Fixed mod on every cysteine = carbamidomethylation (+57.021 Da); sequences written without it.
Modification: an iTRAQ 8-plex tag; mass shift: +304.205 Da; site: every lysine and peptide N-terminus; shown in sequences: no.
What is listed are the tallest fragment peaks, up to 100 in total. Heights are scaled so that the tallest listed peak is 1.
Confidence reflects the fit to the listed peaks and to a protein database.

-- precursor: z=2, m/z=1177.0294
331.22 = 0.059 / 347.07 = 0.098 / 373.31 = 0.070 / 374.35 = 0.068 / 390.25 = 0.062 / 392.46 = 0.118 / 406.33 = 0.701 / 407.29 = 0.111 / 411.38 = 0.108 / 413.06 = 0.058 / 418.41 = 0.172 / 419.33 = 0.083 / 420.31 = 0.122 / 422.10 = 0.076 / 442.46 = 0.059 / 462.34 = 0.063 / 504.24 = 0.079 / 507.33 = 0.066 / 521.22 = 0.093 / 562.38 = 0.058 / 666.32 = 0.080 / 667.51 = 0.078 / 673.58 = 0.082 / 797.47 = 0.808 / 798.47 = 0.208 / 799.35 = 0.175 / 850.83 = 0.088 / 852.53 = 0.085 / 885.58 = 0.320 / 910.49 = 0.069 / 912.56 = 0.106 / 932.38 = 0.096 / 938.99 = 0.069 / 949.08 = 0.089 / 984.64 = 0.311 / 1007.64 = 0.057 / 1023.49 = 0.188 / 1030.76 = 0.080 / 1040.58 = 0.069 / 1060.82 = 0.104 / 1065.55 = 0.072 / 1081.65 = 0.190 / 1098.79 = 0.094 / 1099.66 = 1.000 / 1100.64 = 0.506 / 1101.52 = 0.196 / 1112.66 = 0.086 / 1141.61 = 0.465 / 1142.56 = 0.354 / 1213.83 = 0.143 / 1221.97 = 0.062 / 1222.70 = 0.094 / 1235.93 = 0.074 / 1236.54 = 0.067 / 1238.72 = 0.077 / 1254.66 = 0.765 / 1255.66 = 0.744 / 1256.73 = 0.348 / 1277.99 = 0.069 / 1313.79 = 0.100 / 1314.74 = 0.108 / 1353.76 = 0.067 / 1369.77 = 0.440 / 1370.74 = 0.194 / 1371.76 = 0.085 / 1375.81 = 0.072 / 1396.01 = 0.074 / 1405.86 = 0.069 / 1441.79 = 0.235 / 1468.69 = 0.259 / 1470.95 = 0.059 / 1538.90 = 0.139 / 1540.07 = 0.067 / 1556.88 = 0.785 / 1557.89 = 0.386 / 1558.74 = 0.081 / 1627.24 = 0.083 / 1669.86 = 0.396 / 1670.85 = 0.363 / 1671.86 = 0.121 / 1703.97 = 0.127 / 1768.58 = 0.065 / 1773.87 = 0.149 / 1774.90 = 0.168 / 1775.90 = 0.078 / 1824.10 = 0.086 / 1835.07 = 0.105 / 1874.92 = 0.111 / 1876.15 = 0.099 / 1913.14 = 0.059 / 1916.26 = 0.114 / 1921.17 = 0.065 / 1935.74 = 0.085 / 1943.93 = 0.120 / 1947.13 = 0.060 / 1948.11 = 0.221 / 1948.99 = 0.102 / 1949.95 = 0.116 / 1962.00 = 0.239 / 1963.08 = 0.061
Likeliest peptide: SSTSW(+31.99)VDITQDFEDACR (90%)
Modifications: dioxidation on W5
Theoretical neutral mass: 2352.0483 Da
Intensity explained: 69%
Bonds covered: 13 of 16
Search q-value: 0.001
Measured neutral mass: 2352.044 Da
Order not fixed by the main ion series: E13-D14, A15-R17
Fragment ions:
mz,ion
392.46,b1
406.33,y3
407.29,y3 M+1
462.34,b2-NH3
504.24,y4-NH3
667.51,b4
797.47,y6
798.47,y6 M+1
885.58,b5
912.56,y7
984.64,b6
1023.49,y8-NH3
1040.58,y8
1081.65,b7-H2O
1099.66,b7
1100.64,b7 M+1
1141.61,y9
1142.56,y9 M+1
1236.54,y10-H2O
1254.66,y10
1255.66,y10 M+1
1313.79,b9
1369.77,y11
1370.74,y11 M+1
1441.79,b10
1468.69,y12
1538.90,b11-H2O
1540.07,b11-H2O M+1
1556.88,b11
1557.89,b11 M+1
1669.86,y13-NH3
1670.85,y13-NH3 M+1
1703.97,b12
1773.87,y14
1774.90,y14 M+1
1874.92,y15
1943.93,y16-H2O
1948.11,b14
1948.99,b14 M+1
1962.00,y16
1963.08,y16 M+1

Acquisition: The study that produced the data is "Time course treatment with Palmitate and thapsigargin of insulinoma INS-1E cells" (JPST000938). Sample species: Rattus rattus. The sample: material: INS-1E insulinoma cells; strain: INS-1E. enzyme=trypsin. Precursors were fragmented using CID; instrument: LTQ Orbitrap Velos. The fragment scans are low resolution (about ±0.5 m/z).